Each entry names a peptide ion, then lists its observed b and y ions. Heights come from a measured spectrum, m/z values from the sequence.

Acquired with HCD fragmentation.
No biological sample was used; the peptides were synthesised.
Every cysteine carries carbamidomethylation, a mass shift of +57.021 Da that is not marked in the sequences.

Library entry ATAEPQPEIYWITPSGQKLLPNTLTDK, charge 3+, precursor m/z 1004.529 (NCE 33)
147.11 [8.0] (y1)
173.09 [32.0] (b2)
182.10 [1.5] (y3²⁺)
244.13 [10.9] (b3)
262.14 [11.1] (y2)
346.18 [3.5] (y6²⁺)
363.19 [22.6] (y3)
373.17 [25.2] (b4)
470.22 [3.0] (b5)
476.27 [13.4] (y4)
571.84 [1.0] (y10²⁺)
577.32 [9.7] (y5)
598.28 [7.4] (b6)
664.38 [1.2] (y12²⁺)
691.36 [5.0] (y6)
707.90 [1.1] (y13²⁺)
756.43 [21.1] (y14²⁺)
788.41 [100.0] (y7)
806.95 [13.4] (y15²⁺)
824.38 [0.6] (b8)
863.49 [4.8] (y16²⁺)
901.50 [23.6] (y8)
937.46 [1.0] (b9)
956.53 [9.0] (y17²⁺)
1014.58 [13.2] (y9)
1038.06 [7.2] (y18²⁺)
1094.60 [2.8] (y19²⁺)
1100.53 [1.1] (b10)
1142.68 [6.8] (y10)
1159.13 [1.3] (y20²⁺)
1207.65 [15.0] (y21²⁺)
1270.74 [1.6] (y11)
1286.61 [0.9] (b11)
1320.21 [2.6] (y23²⁺)
1327.76 [4.3] (y12)
1384.73 [1.0] (y24²⁺)
1414.79 [3.3] (y13)
1511.84 [31.7] (y14)
1612.89 [16.4] (y15)
1725.97 [6.3] (y16)
1912.05 [2.5] (y17)

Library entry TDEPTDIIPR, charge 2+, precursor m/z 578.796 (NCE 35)
175.12 [57.2] (y1)
217.08 [76.9] (b2)
272.17 [55.9] (y2)
346.12 [14.1] (b3)
385.26 [28.7] (y3)
406.24 [52.8] (y7²⁺)
498.34 [33.4] (y4)
613.37 [27.2] (y5)
714.41 [30.1] (y6)
811.47 [100.0] (y7)
940.51 [16.4] (y8)

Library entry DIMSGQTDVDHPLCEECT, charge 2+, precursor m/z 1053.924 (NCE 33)
120.07 [4.1] (y1)
229.12 [100.0] (b2)
280.10 [51.1] (y2)
360.16 [29.7] (b3)
409.14 [5.6] (y3)
447.19 [13.2] (b4)
632.27 [3.7] (b6)
698.21 [7.0] (y5)
733.32 [5.3] (b7)
908.35 [47.9] (y7)
1045.41 [13.6] (y8)
1160.43 [8.3] (y9)
1199.50 [6.9] (b11)
1259.50 [10.4] (y10)
1374.53 [10.7] (y11)
1475.58 [7.9] (y12)

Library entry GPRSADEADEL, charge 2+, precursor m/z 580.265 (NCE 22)
132.10 [9.8] (y1)
261.14 [10.7] (y2)
292.64 [0.4] (b6²⁺)
311.18 [1.9] (b3)
357.16 [1.6] (b7²⁺)
376.17 [6.3] (y3)
392.68 [4.8] (b8²⁺)
398.21 [0.4] (b4)
447.21 [2.7] (y4)
450.20 [42.0] (b9²⁺)
469.25 [2.4] (b5)
514.72 [100.0] (b10²⁺)
576.25 [1.2] (y5)
584.28 [6.5] (b6)
691.28 [0.4] (y6)
713.32 [13.0] (b7)
784.36 [27.7] (b8)
849.35 [0.7] (y8)
899.39 [44.3] (b9)
1028.43 [23.9] (b10)

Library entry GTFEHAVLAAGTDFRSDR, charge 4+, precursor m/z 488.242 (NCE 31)
159.08 [9.9] (b2)
175.12 [22.4] (y1)
340.68 [74.2] (y5²⁺)
377.18 [3.8] (y3)
398.19 [1.9] (y6²⁺)
448.71 [4.7] (y7²⁺)
477.23 [51.0] (y8²⁺)
505.93 [24.2] (y14³⁺)
512.74 [81.6] (y9²⁺)
548.26 [100.0] (y10²⁺)
572.25 [4.4] (b5)
597.96 [13.1] (y16³⁺)
604.80 [51.7] (y11²⁺)
643.28 [18.4] (b6)
654.34 [23.9] (y12²⁺)
689.86 [28.9] (y13²⁺)
742.35 [24.2] (b7)
758.39 [8.1] (y14²⁺)
855.44 [8.6] (b8)
926.47 [4.0] (b9)

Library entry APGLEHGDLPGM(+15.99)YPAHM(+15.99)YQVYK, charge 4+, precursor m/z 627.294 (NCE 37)
147.11 [67.3] (y1)
169.10 [31.9] (b2)
226.12 [8.7] (b3)
310.18 [100.0] (y2)
339.20 [3.5] (b4)
389.18 [15.6] (b8²⁺)
409.24 [18.2] (y3)
424.20 [3.4] (y6²⁺)
445.72 [3.2] (b9²⁺)
468.25 [3.2] (b5)
492.73 [16.1] (y7²⁺)
522.76 [4.6] (b11²⁺)
528.25 [3.9] (y8²⁺)
537.30 [7.9] (y4)
539.58 [13.2] (y13³⁺)
576.78 [35.4] (y9²⁺)
577.27 [24.2] (y14³⁺)
596.28 [4.3] (b12²⁺)
658.31 [10.8] (y10²⁺)
662.33 [3.9] (b7)
680.31 [14.2] (y17³⁺)
700.37 [22.7] (y5)
731.83 [5.5] (y11²⁺)
760.34 [14.1] (y12²⁺)
777.35 [66.8] (b8)
780.03 [2.8] (y20³⁺)
808.87 [23.6] (y13²⁺)
847.40 [19.8] (y6)
865.41 [7.4] (y14²⁺)
890.44 [15.5] (b9)
951.43 [7.0] (y16²⁺)
984.46 [13.2] (y7)
1044.51 [2.8] (b11)
1055.50 [8.3] (y8)
1152.55 [27.8] (y9)
1180.53 [4.0] (b21²⁺)
1315.61 [4.5] (y10)

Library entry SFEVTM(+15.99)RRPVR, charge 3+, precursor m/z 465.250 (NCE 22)
175.12 [34.5] (y1)
235.11 [47.2] (b2)
264.17 [10.8] (y4²⁺)
364.15 [25.8] (b3)
371.24 [13.2] (y3)
512.26 [26.8] (b8²⁺)
515.80 [29.3] (y8²⁺)
580.32 [100.0] (y9²⁺)
610.32 [46.4] (b10²⁺)
653.86 [11.5] (y10²⁺)

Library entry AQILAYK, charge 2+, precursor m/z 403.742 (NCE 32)
147.11 [45.6] (y1)
200.10 [100.0] (b2)
247.65 [2.8] (y4²⁺)
310.18 [95.3] (y2)
313.19 [8.7] (b3)
381.21 [80.7] (y3)
426.27 [2.7] (b4)
494.30 [65.0] (y4)
607.38 [88.4] (y5)
735.44 [4.3] (y6)

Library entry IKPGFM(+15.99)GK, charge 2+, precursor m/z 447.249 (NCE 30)
204.13 [1.0] (y2)
242.19 [12.4] (b2)
272.17 [0.3] (b5²⁺)
326.66 [21.8] (y6²⁺)
351.17 [3.3] (y3)
390.71 [7.7] (y7²⁺)
498.24 [3.0] (y4)
555.26 [6.1] (y5)
652.31 [100.0] (y6)
780.41 [1.2] (y7)

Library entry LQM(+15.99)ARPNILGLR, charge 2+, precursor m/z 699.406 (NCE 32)
175.12 [90.5] (y1)
242.15 [49.8] (b2)
345.22 [9.9] (y3)
389.19 [7.0] (b3)
391.75 [6.7] (y7²⁺)
458.31 [11.5] (y4)
469.80 [5.9] (y8²⁺)
470.76 [8.3] (b8²⁺)
505.32 [25.7] (y9²⁺)
616.32 [15.1] (b5)
782.49 [100.0] (y7)
940.50 [6.6] (b8)
1053.59 [7.8] (b9)
1110.61 [8.9] (b10)